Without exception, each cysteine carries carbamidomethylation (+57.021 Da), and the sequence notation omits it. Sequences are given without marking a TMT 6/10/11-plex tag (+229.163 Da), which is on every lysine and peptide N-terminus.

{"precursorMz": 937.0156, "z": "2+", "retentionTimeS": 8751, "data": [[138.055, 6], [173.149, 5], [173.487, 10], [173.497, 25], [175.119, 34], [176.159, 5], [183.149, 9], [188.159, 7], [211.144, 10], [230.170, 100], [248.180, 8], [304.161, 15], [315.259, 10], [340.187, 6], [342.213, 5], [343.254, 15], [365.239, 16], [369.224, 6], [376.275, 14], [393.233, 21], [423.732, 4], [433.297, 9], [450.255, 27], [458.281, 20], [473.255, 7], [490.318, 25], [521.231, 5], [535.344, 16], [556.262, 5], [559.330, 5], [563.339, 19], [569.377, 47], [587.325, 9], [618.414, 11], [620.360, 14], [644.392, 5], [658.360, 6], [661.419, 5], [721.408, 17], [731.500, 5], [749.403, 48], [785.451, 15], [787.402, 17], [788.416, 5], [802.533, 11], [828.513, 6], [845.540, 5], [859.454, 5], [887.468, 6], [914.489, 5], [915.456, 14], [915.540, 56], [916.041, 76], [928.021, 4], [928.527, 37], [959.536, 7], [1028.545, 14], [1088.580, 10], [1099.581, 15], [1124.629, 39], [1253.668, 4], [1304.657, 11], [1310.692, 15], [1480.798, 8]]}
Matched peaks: y1 +R (175.119) | y5 (569.377) | y7 +SE (785.451) | y8 +E (914.489) | y10 +PL (1124.629) | y11 +E (1253.668) | y12 +G (1310.692) | y14 +GI (1480.798) | b1 +Y (393.233) | b2 +G (450.255) | b3 +I (563.339) | b4 +G (620.360) | b5 +E (749.403) | b7 +PL (959.536) | b8 +E (1088.580) | b10 +SE (1304.657) | y3-NH3 (342.213) | a1 (365.239) | a3 (535.344) | a5 (721.408) | int EPL (340.187) | int PLESE (556.262) | cleaved tag (230.170)
Likeliest peptide: YGIGEPLESEPIIAR
ID confidence: very high, 99%
Not ruled out: none in contention
Formula: C82[13C]4H138N19[15N]O26; Theoretical neutral mass: 1872.0196 Da; Error: -1.6 ppm; Share of listed intensity explained: 48%; Measured neutral mass: 1872.017 Da

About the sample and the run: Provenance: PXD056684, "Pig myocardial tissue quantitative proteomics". The sample was sourced from Sus scrofa domesticus. Recorded for this sample: strain: Large White; material: myocardial tissue. enzyme=trypsin. MS/MS on Orbitrap Fusion, fragmentation by HCD.